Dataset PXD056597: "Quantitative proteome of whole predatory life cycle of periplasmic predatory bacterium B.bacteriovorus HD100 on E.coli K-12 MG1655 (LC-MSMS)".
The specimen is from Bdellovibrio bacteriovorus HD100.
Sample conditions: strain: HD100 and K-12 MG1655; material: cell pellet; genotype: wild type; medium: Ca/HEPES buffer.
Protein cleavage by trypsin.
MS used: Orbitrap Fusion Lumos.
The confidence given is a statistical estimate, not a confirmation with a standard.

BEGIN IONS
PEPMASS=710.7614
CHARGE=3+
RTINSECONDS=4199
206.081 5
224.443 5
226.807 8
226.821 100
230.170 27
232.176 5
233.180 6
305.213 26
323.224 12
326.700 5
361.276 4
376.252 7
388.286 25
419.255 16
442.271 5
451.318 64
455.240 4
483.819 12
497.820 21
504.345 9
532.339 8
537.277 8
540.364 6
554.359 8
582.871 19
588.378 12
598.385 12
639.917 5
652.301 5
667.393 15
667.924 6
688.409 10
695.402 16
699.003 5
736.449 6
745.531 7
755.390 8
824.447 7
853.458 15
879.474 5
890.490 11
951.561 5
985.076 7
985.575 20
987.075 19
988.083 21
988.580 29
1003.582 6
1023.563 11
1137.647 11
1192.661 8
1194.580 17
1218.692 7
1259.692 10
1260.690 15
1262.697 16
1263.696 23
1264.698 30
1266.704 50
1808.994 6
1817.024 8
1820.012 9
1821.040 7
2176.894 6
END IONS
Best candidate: (tmtpro)-K(tmtpro)AWLGLGESEK(tmtpro) 0.99
Calculated mass: 2129.2666 Da
Matched intensity: 20%
Bonds covered: 7 of 10
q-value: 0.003
Protein match: Uncharacterized protein (Bd0075, Q6MRK3)
Taxon: Bdellovibrio bacteriovorus
Peak labels:
intact tag	305.213
y1	451.318
b3^2	497.820
b4^2	554.359
b5^2	582.871
y3	667.393
b7^2	667.924
y5	853.458
y7	1023.563